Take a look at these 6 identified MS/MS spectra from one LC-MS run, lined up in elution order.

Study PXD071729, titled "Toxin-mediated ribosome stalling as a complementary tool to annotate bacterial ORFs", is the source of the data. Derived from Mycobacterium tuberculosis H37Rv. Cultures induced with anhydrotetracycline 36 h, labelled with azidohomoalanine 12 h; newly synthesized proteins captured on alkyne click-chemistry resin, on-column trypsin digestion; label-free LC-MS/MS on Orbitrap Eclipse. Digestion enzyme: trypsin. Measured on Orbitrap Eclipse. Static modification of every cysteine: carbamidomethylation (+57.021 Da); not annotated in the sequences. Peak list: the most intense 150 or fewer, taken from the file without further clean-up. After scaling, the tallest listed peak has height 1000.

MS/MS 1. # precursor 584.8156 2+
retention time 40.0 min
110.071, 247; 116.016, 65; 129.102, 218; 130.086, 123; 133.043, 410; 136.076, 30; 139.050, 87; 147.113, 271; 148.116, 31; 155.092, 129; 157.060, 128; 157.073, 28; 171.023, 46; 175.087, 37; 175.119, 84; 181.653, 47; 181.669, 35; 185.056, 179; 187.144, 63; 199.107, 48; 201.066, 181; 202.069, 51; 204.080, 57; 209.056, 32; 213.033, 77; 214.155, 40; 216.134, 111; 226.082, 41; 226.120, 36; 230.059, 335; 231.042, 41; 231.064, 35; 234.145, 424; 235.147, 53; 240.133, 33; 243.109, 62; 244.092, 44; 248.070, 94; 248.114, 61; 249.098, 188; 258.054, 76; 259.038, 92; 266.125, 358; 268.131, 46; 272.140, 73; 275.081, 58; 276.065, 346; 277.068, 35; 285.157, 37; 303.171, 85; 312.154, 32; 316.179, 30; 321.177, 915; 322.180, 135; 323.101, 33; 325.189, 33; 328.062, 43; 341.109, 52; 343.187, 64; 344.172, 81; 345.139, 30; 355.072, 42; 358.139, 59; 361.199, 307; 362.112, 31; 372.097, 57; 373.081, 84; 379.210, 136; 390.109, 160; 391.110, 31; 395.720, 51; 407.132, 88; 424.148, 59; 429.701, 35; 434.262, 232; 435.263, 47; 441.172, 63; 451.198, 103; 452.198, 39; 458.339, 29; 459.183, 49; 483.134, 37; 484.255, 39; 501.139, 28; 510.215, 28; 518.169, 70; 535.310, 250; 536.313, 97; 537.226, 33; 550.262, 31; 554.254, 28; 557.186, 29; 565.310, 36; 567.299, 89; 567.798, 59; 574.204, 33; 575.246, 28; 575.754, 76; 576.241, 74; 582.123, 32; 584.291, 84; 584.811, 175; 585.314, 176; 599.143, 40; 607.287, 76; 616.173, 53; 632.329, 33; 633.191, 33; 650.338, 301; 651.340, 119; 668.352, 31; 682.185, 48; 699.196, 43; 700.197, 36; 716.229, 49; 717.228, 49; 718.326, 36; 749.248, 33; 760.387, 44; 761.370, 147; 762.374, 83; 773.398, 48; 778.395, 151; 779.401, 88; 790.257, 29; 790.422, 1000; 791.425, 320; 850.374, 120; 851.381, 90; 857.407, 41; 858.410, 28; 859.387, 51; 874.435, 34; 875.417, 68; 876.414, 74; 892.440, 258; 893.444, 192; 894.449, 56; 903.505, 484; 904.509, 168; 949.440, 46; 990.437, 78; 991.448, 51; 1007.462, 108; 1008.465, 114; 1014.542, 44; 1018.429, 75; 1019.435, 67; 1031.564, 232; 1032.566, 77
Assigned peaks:
* 175.119 = y1 +R
* 565.310 = y4 +VYQ
* 790.422 = y6 +PQ
* 903.505 = y7 +I
* 1031.564 = y8 +Q
* 266.125 = b2 +HQ
* 379.210 = b3 +I
* 773.398 = y6-NH3
* 1014.542 = y8-NH3
* 248.114 = b2-H2O
* 249.098 = b2-NH3
* 361.199 = b3-H2O
* 584.811 = precursor²⁺
* 325.189 = PQV internal
* 110.071 = immonium H
* 136.076 = immonium Y
* 585.314 = precursor²⁺ 13C
* 791.425 = y6 13C
* 904.509 = y7 13C
* 1032.566 = y8 13C
Sequence: HQIPQVYQR (almost certain)
Error: +1.5 ppm
Organism: Mycobacterium tuberculosis

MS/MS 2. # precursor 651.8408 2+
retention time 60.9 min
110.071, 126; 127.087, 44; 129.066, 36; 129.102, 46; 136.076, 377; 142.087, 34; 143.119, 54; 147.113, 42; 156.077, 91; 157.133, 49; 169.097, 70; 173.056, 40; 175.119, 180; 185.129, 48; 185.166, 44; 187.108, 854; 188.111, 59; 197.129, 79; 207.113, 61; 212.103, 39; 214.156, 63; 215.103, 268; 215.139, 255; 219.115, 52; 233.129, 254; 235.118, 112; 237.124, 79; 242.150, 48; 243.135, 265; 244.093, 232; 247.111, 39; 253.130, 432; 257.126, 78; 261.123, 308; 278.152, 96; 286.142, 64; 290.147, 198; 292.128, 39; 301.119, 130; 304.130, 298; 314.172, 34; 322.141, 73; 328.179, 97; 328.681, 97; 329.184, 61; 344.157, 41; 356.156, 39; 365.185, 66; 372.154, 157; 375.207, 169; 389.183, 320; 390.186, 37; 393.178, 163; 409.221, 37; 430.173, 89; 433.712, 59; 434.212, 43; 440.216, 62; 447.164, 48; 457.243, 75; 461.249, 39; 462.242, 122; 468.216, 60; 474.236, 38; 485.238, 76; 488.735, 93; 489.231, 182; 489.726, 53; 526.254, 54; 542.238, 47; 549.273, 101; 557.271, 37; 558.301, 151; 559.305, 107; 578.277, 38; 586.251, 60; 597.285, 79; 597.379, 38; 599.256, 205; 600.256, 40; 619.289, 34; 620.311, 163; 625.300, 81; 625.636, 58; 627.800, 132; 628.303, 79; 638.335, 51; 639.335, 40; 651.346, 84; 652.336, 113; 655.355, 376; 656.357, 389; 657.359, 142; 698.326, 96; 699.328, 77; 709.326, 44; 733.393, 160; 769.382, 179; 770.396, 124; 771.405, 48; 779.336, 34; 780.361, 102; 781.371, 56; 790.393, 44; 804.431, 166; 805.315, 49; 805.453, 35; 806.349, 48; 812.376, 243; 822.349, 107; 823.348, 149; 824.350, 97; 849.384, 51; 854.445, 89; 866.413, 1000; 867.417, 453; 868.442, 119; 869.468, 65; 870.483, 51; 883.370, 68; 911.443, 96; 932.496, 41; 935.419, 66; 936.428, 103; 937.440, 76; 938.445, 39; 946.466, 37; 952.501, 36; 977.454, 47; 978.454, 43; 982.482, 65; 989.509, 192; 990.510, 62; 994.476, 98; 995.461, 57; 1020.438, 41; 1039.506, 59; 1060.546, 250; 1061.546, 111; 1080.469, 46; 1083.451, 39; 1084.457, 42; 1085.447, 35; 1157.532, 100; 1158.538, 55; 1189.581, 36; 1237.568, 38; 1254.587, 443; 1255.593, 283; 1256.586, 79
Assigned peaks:
* 147.113 = y1 +K
* 278.152 = y2 +M
* 375.207 = y3 +P
* 462.242 = y4 +S
* 549.273 = y5 +S
* 620.311 = y6 +A
* 733.393 = y7 +L
* 804.431 = y8 +A
* 932.496 = y9 +Q
* 989.509 = y10 +G
* 1060.546 = y11 +A
* 1189.581 = y12 +E
* 243.135 = b2 +LE
* 314.172 = b3 +A
* 129.102 = y1-H2O
* 261.123 = y2-NH3
* 911.443 = b10-NH3
* 215.139 = a2
* 990.510 = y10 13C
* 1061.546 = y11 13C
Sequence: LEAGQALASSPMK (almost certain)
Error: +1.6 ppm
Organism: Mycobacterium tuberculosis
Probable second peptide in the scan: YHEYGTAIM[Oxidation]VNPPGTQR (3+), giving y1 175.119, b3 430.173, y4 461.249, y5 558.301, y6 655.355, b7 822.349

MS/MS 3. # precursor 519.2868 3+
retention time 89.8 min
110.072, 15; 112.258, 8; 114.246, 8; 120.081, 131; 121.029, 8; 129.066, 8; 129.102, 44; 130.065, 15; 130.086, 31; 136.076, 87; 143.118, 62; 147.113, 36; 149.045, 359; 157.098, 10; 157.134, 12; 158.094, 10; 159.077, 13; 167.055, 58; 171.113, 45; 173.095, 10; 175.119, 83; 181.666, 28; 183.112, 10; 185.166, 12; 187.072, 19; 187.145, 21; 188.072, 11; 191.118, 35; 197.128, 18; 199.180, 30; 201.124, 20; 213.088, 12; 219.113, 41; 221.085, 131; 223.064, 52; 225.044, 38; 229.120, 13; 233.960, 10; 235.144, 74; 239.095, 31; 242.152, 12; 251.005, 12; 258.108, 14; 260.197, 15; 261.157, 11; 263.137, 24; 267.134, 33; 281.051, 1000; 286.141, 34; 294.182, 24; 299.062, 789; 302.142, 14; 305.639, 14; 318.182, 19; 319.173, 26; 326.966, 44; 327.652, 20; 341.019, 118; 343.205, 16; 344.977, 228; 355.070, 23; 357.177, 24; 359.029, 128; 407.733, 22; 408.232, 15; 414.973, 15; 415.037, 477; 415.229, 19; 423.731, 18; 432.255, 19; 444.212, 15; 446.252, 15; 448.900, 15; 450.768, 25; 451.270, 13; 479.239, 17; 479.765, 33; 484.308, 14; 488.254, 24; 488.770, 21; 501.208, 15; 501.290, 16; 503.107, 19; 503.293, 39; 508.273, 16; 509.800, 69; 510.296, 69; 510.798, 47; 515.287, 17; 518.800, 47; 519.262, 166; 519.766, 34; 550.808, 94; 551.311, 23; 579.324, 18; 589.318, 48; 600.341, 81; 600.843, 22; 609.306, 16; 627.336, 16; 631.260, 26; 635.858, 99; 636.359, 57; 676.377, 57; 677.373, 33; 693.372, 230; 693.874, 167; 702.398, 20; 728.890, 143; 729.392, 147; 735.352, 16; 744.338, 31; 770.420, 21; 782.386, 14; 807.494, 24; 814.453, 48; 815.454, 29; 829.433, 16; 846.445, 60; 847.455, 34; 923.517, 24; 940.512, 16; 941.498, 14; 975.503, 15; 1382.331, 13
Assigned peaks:
* 175.119 = y1 +R
* 446.252 = y3 +RD
* 450.768 = y7²⁺
* 515.287 = y8²⁺ +E
* 550.808 = y9²⁺ +A
* 600.341 = y10²⁺ +V
* 635.858 = y11²⁺ +A
* 693.372 = y12²⁺ +D
* 728.890 = y13²⁺ +A
* 171.113 = b2 +VA
* 286.141 = b3 +D
* 357.177 = b4 +A
* 158.094 = y1-NH3
* 770.420 = y6-NH3
* 143.118 = a2
* 451.270 = y7²⁺ 13C
* 551.311 = y9²⁺ 13C
* 600.843 = y10²⁺ 13C
* 636.359 = y11²⁺ 13C
* 693.874 = y12²⁺ 13C
* 729.392 = y13²⁺ 13C
Sequence: VADAVAELLIDRDR (almost certain)
Error: +1.3 ppm
Organism: Mycobacterium tuberculosis

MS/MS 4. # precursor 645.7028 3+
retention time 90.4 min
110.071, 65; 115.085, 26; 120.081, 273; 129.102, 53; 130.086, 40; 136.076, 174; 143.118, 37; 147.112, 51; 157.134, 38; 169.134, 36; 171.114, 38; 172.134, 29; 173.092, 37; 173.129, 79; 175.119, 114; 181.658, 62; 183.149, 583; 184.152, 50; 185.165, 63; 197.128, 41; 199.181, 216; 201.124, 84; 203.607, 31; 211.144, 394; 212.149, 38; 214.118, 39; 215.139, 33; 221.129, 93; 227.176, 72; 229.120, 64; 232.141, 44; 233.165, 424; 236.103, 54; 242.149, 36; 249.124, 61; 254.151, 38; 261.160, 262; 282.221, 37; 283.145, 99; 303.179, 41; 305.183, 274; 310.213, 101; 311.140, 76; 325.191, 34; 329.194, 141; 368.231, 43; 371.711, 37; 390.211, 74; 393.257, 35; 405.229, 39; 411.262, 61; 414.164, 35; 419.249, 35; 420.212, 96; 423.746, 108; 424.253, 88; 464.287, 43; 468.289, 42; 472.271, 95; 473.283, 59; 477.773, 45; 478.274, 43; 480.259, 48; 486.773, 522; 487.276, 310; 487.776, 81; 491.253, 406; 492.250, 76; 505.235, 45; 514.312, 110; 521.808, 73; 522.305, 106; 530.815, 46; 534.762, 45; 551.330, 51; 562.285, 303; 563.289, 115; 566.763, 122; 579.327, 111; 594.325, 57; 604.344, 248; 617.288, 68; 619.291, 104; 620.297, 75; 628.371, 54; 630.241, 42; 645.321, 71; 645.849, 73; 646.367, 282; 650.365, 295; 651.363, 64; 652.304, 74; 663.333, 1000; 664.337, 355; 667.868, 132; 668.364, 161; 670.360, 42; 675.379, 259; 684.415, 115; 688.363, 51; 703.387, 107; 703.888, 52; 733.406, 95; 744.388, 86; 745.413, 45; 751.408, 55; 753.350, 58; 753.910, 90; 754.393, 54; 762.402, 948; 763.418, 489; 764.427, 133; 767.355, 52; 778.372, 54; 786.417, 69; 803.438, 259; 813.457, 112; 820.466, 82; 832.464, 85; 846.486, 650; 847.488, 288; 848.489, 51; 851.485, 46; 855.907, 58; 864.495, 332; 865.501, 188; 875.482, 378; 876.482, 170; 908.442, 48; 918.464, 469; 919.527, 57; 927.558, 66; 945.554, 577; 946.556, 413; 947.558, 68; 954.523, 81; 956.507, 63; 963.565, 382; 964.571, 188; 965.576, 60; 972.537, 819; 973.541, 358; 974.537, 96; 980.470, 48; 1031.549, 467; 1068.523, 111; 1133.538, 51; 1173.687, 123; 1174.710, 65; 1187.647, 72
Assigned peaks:
* 147.112 = y1 +K
* 305.183 = y3 +GT
* 420.212 = y4 +D
* 562.285 = y6 +AA
* 663.333 = y7 +T
* 762.402 = y8 +V
* 875.482 = y9 +L
* 972.537 = y10 +P
* 486.773 = y10²⁺
* 171.114 = b2 +LG
* 242.149 = b3 +A
* 579.327 = b6 +TVH
* 650.365 = b7 +A
* 864.495 = b9 +LT
* 963.565 = b10 +V
* 530.815 = b11²⁺ +P
* 129.102 = y1-H2O
* 130.086 = y1-NH3
* 744.388 = y8-H2O
* 954.523 = y10-H2O
* 477.773 = y10-H2O²⁺
* 325.191 = b4-H2O
* 846.486 = b9-H2O
* 423.746 = b9-H2O²⁺
* 945.554 = b10-H2O
* 473.283 = b10-H2O²⁺
* 521.808 = b11-H2O²⁺
* 143.118 = a2
* 551.330 = a6
* 169.134 = VP-CO internal
* 173.092 = AT internal
* 173.129 = TV-CO internal
* 183.149 = PL-CO internal
* 197.128 = VP internal
* 201.124 = TV internal
* 211.144 = PL internal
* 215.139 = LT internal
* 310.213 = VPL internal
* 411.262 = LTVP internal
* 110.071 = immonium H
* 184.152 = PL-CO internal 13C
* 212.149 = PL internal 13C
* 478.274 = y10-H2O²⁺ 13C
* 487.276 = y10²⁺ 13C
* 487.776 = y10²⁺ 13C2
* 563.289 = y6 13C
* 651.363 = b7 13C
* 664.337 = y7 13C
* 847.488 = b9-H2O 13C
* 848.489 = b9-H2O 13C2
* 865.501 = b9 13C
* 876.482 = y9 13C
* 946.556 = b10-H2O 13C
* 947.558 = b10-H2O 13C2
* 964.571 = b10 13C
* 965.576 = b10 13C2
* 973.541 = y10 13C
* 974.537 = y10 13C2
Sequence: LGATVHALTVPLVTAADGTK (almost certain)
Error: +1.5 ppm
Organism: Mycobacterium tuberculosis
Probable second peptide in the scan: FLLDQAITSAGR (2+), giving y1 175.119, y2 232.141, b2 261.160, y3 303.179, y4 390.211, y6 604.344, y7 675.379, y8 803.438, y9 918.464, y10 1031.549

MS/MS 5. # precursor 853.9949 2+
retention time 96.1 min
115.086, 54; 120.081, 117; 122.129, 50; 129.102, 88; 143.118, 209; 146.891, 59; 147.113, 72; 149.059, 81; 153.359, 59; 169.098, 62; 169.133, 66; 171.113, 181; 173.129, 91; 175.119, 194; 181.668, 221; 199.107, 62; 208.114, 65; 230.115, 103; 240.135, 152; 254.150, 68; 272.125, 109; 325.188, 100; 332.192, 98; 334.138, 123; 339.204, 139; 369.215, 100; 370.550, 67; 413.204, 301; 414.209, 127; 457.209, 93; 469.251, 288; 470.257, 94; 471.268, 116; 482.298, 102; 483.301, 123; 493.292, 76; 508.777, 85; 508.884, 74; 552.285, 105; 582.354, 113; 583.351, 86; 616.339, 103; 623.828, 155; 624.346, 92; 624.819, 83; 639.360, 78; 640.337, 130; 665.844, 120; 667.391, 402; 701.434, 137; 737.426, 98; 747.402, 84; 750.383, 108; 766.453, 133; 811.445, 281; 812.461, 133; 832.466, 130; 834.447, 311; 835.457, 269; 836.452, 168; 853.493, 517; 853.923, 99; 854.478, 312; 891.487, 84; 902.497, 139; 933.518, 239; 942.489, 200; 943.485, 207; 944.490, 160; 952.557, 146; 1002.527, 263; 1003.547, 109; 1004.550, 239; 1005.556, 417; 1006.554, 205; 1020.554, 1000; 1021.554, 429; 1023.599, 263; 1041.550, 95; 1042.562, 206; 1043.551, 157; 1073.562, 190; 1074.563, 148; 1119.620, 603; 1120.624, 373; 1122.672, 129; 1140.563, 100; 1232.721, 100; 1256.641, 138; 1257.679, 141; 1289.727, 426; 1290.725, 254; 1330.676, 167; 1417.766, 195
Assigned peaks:
* 175.119 = y1 +R
* 471.268 = y4 +PAQ
* 667.391 = y6 +PV
* 766.453 = y7 +V
* 952.557 = y9 +VS
* 1023.599 = y10 +A
* 1122.672 = y11 +V
* 325.188 = b4-H2O
* 737.426 = b8-H2O
* 129.102 = a2
Sequence: GVSVELVAVSVPVPAQR (highly likely)
Error: +1.5 ppm
Organism: Mycobacterium tuberculosis
Probable second peptide in the scan: GIPVATHASGIPTVDVVMTQLHAGGK (3+), giving y1 147.113, b2 171.113, y4 332.192, y5 469.251, y8 811.445, b9 834.447, y9 942.489, b11 1004.550, y10 1041.550

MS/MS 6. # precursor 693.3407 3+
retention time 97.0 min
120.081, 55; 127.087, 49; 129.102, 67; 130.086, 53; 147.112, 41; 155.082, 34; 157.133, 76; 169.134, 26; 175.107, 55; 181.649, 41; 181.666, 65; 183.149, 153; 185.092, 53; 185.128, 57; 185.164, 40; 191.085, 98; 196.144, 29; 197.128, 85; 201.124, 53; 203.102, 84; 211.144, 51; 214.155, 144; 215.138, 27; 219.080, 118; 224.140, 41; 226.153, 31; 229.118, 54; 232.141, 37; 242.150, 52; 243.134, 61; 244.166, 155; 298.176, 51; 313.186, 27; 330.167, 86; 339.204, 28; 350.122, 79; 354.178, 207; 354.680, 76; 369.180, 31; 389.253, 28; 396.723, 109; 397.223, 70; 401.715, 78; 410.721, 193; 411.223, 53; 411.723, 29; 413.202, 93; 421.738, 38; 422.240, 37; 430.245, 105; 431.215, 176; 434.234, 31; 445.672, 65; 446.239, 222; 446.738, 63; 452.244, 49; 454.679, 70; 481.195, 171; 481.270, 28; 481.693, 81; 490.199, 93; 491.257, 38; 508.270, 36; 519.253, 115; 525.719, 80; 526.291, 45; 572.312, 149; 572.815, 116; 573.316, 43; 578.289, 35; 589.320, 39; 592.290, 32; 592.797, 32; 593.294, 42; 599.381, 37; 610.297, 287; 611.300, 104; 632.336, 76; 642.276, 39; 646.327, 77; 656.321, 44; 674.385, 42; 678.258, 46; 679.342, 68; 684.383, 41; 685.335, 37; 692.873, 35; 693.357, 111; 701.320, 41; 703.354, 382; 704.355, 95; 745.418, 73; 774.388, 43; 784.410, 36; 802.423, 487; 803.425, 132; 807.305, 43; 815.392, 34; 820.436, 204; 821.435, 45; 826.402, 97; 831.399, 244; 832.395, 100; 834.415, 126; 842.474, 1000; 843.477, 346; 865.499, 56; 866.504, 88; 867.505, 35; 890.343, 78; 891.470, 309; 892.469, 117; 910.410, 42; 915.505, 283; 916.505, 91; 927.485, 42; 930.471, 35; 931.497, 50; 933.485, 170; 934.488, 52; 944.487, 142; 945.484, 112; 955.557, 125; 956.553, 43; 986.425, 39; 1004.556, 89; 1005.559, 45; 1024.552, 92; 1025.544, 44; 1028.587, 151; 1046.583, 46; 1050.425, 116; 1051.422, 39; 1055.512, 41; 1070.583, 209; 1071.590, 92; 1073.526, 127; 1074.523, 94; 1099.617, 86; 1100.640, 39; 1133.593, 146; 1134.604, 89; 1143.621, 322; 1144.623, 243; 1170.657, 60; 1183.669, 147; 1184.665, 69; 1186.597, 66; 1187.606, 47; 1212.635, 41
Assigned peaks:
* 147.112 = y1 +K
* 452.244 = y4 +TFG
* 589.320 = y5 +H
* 646.327 = y6 +G
* 703.354 = y7 +G
* 802.423 = y8 +V
* 401.715 = y8²⁺
* 915.505 = y9 +I
* 1028.587 = y10 +L
* 1099.617 = y11 +A
* 1170.657 = y12 +A
* 930.471 = y18²⁺
* 219.080 = b2 +M[Oxidation]A
* 350.122 = b3 +M
* 678.258 = b6 +NDV
* 807.305 = b7 +E
* 1050.425 = b10 +TAA
* 129.102 = y1-H2O
* 130.086 = y1-NH3
* 434.234 = y4-H2O
* 685.335 = y7-H2O
* 784.410 = y8-H2O
* 155.082 = b2-CH4SO
* 890.343 = b8-H2O
* 986.425 = b10-CH4SO
* 191.085 = a2
* 330.167 = VET internal
* 120.081 = immonium F
* 704.355 = y7 13C
* 803.425 = y8 13C
* 916.505 = y9 13C
* 1051.422 = b10 13C
Sequence: M[Oxidation]AMNDVETAALIVGGHTFGK (highly likely); alternatively MAM[Oxidation]NDVETAALIVGGHTFGK (less likely)
Error: +1.5 ppm
Organism: Mycobacterium tuberculosis
Probable second peptide in the scan: HGSTLGGPIAIEIGNTEWPK (3+), giving y2 244.166, y3 430.245, b7 610.297, b9 820.436, y7 831.399, b10 891.470, y8 944.487, b11 1004.556, y9 1073.526, b12 1133.593